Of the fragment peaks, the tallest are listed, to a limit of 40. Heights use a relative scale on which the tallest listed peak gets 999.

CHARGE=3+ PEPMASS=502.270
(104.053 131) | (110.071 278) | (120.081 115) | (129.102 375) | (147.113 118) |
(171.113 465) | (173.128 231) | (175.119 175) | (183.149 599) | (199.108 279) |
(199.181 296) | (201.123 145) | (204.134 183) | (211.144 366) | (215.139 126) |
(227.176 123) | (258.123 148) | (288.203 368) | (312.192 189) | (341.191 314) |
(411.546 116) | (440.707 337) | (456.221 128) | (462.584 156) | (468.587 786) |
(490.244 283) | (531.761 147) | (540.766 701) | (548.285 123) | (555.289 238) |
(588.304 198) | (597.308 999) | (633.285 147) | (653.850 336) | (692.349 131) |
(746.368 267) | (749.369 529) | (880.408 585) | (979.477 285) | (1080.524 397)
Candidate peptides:
#1 TPIITVMGHVDHGK (confidence 99%)
PTMs: none | Formula: C66H109N19O19S | Theoretical neutral mass: 1503.7868 Da | Organism: Akkermansia muciniphila | Residues whose order the peaks leave open: none
Matched peaks:
(104.053 131) Imm-M | (110.071 278) Imm-H | (120.081 115) n/a | (129.102 375) y1-H2O+ | (147.113 118) y1+ |
(171.113 465) a2+ | (173.128 231) internal-TV-CO | (175.119 175) n/a | (183.149 599) internal-PI-CO | (199.108 279) b2+ |
(199.181 296) internal-II-CO | (201.123 145) internal-TV | (204.134 183) y2+ | (211.144 366) internal-PI | (215.139 126) internal-IT |
(227.176 123) internal-II | (258.123 148) n/a | (288.203 368) n/a | (312.192 189) b3+ | (341.191 314) y3+ |
(411.546 116) n/a | (440.707 337) y8++ | (456.221 128) y4+ | (462.584 156) n/a | (468.587 786) y13+++ |
(490.244 283) y9++ | (531.761 147) y10-H2O++ | (540.766 701) y10++ | (548.285 123) n/a | (555.289 238) y5+ |
(588.304 198) y11-H2O++ | (597.308 999) y11++ | (633.285 147) n/a | (653.850 336) y12++ | (692.349 131) y6+ |
(746.368 267) n/a | (749.369 529) y7+ | (880.408 585) y8+ | (979.477 285) y9+ | (1080.524 397) y10+

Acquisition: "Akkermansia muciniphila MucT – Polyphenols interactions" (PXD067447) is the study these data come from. Organism: Akkermansia muciniphila ATCC BAA-835. The protease here was trypsin. Mass spectrometer Orbitrap Exploris 480, fragmentation HCD.